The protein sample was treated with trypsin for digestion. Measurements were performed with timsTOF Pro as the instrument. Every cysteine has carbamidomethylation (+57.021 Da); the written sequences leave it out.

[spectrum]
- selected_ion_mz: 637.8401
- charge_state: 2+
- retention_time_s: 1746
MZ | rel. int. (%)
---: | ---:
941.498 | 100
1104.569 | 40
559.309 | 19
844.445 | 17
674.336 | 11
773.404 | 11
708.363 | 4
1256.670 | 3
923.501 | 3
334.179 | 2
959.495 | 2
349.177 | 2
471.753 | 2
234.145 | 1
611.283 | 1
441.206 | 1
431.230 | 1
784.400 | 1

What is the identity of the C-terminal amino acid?
Lysine, K.

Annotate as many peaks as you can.
941.498 [y9], 1104.569 [y10], 559.309 [y5], 844.445 [y8], 674.336 [y6], 773.404 [y7], 923.501 [y9-H2O], 334.179 [b3], 349.177 [y3], 234.145 [y2], 431.230 [b4]

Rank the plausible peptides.
1. GIYPAVDPLDSK, 0.99

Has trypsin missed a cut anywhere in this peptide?
None.

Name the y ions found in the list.
y2, y3, y5, y6, y7, y8, y9 and y10.